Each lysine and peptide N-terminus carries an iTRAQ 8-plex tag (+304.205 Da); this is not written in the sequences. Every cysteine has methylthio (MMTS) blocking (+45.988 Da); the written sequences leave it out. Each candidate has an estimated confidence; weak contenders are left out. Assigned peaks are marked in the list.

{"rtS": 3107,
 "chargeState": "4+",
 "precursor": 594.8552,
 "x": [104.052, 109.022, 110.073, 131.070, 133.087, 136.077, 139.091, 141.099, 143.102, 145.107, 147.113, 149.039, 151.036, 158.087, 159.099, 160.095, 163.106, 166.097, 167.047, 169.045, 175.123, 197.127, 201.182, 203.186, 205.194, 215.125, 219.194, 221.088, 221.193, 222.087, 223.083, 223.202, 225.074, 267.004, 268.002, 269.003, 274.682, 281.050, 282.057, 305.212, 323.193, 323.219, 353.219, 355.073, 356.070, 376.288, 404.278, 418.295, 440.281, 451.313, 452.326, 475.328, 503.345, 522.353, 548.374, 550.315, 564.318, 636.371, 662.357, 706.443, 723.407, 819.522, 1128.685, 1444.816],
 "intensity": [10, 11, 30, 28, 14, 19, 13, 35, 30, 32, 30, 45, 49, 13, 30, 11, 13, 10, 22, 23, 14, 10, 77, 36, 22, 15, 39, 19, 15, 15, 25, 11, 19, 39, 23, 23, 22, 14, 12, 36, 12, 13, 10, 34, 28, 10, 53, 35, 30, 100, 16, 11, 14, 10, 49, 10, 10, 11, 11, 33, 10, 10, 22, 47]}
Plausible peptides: no peptide assigned
Neutral mass: 2375.392 Da

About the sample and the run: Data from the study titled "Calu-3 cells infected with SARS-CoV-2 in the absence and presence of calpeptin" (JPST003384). Source species: Homo sapiens. Conditions of this sample: strain: Calu-3; material: cells. The peptides result from digestion with trypsin. Measured on TripleTOF 5600.